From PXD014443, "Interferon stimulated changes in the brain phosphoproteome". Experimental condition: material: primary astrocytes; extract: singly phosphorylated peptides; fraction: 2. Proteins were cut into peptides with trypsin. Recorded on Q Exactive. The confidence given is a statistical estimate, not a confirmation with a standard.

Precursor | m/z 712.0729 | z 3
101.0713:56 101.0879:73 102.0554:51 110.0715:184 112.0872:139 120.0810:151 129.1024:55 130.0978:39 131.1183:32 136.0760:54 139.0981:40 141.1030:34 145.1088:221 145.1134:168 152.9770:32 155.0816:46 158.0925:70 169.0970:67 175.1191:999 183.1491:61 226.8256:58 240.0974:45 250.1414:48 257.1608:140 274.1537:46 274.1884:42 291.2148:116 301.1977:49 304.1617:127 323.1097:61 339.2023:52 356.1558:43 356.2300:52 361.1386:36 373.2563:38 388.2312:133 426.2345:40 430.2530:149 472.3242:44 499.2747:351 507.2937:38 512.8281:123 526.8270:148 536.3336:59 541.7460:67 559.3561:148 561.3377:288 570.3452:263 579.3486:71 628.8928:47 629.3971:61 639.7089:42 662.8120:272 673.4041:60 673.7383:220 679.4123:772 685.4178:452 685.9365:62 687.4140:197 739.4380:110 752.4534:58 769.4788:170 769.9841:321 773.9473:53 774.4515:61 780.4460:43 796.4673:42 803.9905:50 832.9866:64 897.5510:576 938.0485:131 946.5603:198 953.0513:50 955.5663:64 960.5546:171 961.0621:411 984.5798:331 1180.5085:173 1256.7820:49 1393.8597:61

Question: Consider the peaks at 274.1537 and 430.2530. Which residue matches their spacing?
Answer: A gap of 156.0993 fits arginine (R), residue mass 156.1011.

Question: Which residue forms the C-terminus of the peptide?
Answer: The residue is arginine (R).

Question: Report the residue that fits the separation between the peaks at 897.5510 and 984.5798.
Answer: A residue mass of 87.0320, that of serine (S), matches the observed gap of 87.0288.

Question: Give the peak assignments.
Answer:
  175.1191 y1 +R
  274.1884 y2 +V
  373.2563 y3 +V
  472.3242 y4 +V
  559.3561 y5 +S
  687.4140 y6 +Q
  897.5510 y8 +PL
  984.5798 y9 +S
  1256.7820 y10 +K[iTRAQ4plex]
  628.8928 y10++
  769.4788 y13++ +PAL
  274.1537 b1 +[iTRAQ4plex]-E
  430.2530 b2 +R
  158.0925 y1-NH3
  257.1608 y2-NH3
  356.2300 y3-NH3
  803.9905 y14-H3PO4++
  499.2747 b3-H3PO4
  250.1414 b3-H3PO4++
  780.4460 b6-H3PO4
  526.8270 b7-H3PO4++
  570.3452 b8-H3PO4++
  739.4380 b11-H3PO4++
  679.4123 precursor-H3PO4+++
  141.1030 internal-PA-CO
  169.0970 internal-PA
  339.2023 internal-PLQ
  426.2345 internal-SPLQ
  101.0713 immonium Q
  102.0554 immonium E
  112.0872 immonium R-NH3
  145.1088 whole tag
  629.3971 y10++ iso1

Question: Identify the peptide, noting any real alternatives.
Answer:
1. [iTRAQ4plex]-ERS[Phospho]PALK[iTRAQ4plex]SPLQSVVVR	almost certain

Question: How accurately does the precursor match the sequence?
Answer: The error is +2.5 ppm, given a calculated m/z of 712.0711.

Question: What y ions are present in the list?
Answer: y1, y2, y3, y4, y5, y6, y8, y9, y10 and y13.

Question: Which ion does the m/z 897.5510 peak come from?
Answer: m/z 897.5510 corresponds to y8, i.e. the last 8 residues (PLQSVVVR), charge 1+.

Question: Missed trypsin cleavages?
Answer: n = 2; after R2 and K7.